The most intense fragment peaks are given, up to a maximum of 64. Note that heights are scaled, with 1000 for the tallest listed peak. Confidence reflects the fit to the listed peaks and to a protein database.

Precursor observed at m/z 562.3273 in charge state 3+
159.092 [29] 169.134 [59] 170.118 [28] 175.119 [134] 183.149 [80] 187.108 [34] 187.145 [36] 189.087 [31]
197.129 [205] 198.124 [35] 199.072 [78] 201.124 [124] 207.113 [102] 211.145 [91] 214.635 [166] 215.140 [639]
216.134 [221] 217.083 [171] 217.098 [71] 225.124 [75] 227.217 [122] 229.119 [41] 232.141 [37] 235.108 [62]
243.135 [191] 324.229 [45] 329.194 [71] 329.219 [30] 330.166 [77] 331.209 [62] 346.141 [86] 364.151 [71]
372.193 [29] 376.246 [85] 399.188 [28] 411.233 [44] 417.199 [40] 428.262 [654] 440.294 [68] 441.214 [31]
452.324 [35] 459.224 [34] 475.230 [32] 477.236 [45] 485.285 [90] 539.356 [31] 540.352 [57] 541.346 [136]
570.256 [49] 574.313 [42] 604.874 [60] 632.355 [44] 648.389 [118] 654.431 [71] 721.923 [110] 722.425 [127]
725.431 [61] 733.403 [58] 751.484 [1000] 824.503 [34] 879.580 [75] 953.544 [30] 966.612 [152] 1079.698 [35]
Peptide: ELFSELSKPLLPVGR, 99%
Molecular formula: C78H129N19O22
Intensity explained: 87%
Cleavages seen: 13 of 14
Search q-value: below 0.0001
Measured neutral mass: 1683.960 Da
Order taken from the database: E1-L2
Ions assigned: internal-PV-CO 169.13 | y1 175.12 | internal-PL-CO 183.15 | internal-SE-CO 189.09 | internal-PV 197.13 | internal-SK-H2O 198.12 | internal-SE-H2O 199.07 | internal-LS 201.12 | internal-FS-CO 207.11 | internal-PL 211.15 | y4^2 214.64 | a2 215.14 | internal-SK 216.13 | internal-SE 217.08 | internal-FS-H2O 217.10 | b2-H2O 225.12 | y2 232.14 | internal-FS 235.11 | b2 243.14 | internal-PLL 324.23 | internal-LSK 329.22 | internal-SEL 330.17 | y3 331.21 | internal-FSE-H2O 346.14 | internal-FSE 364.15 | b3-H2O 372.19 | y7^2 376.25 | y4-NH3 411.23 | internal-SELS 417.20 | y4 428.26 | y8^2 440.29 | internal-KPLL 452.32 | b4-H2O 459.22 | b4 477.24 | y10^2 540.35 | y5 541.35 | y11^2 604.87 | y12^2 648.39 | y6 654.43 | y13^2 721.92 | y13^2 iso1 722.43 | y7 751.48 | y8 879.58 | y9 966.61 | y10 1079.70

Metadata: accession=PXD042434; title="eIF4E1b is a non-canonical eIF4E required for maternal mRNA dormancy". Sample origin: Danio rerio. The study asks how the germline-specific cap-binding protein eIF4E1b stores and represses maternal mRNAs in zebrafish. Interaction partners were identified by anti-GFP immunoprecipitation with mass spectrometry from oocytes and embryos expressing GFP-tagged eIF4E1b or eIF4E1c, with wild-type lysates as bead controls. TMT proteomics of embryo stages and proteomics of mutant gonads were also performed. The peptides result from digestion with trypsin. Fragmentation | HCD.